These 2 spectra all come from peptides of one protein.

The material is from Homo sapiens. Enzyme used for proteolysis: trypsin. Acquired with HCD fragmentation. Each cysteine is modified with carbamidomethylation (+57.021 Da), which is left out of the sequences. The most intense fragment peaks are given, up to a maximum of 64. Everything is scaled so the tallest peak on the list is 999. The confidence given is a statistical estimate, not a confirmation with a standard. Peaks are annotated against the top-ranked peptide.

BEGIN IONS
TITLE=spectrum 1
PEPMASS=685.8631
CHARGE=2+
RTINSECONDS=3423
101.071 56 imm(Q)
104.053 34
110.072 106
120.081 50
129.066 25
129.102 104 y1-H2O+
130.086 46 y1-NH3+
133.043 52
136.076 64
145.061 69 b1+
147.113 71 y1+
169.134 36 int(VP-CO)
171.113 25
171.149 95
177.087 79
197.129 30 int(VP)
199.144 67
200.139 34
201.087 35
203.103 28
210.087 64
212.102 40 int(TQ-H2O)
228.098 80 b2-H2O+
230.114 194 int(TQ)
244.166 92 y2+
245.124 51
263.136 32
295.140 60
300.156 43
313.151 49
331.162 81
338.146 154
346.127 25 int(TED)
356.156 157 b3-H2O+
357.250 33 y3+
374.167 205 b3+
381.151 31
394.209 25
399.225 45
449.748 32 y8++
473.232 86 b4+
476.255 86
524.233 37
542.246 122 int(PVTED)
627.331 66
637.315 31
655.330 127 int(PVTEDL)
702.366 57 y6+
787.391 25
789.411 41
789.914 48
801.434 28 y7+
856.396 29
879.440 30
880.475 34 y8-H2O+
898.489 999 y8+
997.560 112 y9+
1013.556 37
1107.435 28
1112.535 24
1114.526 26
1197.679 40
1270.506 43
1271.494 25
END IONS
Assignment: [Carbamyl]-TTQVPVTEDLPK 0.99

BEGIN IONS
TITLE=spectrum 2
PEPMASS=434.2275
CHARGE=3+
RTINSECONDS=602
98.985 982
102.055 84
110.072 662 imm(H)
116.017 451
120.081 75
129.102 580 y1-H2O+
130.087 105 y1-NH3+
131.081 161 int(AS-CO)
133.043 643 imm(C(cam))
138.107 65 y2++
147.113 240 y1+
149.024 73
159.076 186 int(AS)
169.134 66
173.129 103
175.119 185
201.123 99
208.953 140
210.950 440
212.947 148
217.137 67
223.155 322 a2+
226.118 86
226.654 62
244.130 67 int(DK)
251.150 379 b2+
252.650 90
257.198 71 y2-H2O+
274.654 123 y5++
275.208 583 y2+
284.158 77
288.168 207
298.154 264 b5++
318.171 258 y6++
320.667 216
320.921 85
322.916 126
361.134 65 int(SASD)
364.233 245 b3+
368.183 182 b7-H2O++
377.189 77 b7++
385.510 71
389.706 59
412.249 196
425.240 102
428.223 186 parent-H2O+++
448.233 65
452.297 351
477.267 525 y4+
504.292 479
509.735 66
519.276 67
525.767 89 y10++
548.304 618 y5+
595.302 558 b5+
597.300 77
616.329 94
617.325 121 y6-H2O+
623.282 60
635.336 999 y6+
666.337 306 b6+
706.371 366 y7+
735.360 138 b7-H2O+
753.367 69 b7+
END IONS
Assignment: HILACASASDKK 0.99

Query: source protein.
PR domain zinc finger protein 2 (PRDM2, Q13029).